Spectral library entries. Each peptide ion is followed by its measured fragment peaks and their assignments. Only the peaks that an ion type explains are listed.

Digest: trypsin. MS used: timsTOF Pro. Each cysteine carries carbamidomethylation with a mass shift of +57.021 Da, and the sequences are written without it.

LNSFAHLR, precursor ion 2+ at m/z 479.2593
297.153 78 b3-18
408.228 162 y3-17
425.257 198 y3
443.197 125 internal SFAH
469.253 81 internal FAHL
496.297 899 y4
643.357 733 y5
653.287 90 b6-17
712.384 77 y6-18
713.364 110 y6-17
730.389 999 y6
826.427 91 y7-18
827.406 227 y7-17
844.434 923 y7
Assignment confidence: 99%

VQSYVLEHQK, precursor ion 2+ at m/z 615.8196
267.106 110 internal EH
275.165 81 y2
315.160 96 b3
412.222 162 y3
479.259 119 internal VLEH
523.255 82 y4-18
541.270 193 y4
557.290 82 y9-18^2
607.309 139 parent-17^2
637.331 74 y5-17
654.350 350 y5
753.419 487 y6
916.490 85 y7
1003.507 999 y8
1114.549 78 y9-17
1131.570 102 y9
Assignment confidence: 99%

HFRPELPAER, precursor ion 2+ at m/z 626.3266
375.203 192 y3
472.250 152 y4
557.806 211 y9^2
585.327 203 y5
617.815 999 parent-17^2
667.325 179 b5
763.379 472 b6-17
811.436 203 y7
950.497 236 y8-17
Assignment confidence: 98%

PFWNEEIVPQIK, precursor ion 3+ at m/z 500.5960
339.198 216 internal PQI
430.171 127 internal WNE
431.207 97 b3
485.303 999 y4
545.240 293 b4
584.378 64 y5
646.292 221 a5
674.286 365 b5
697.450 120 y6
808.482 97 y7-18
916.408 69 b7
917.412 72 b7 13C
Assignment confidence: 99%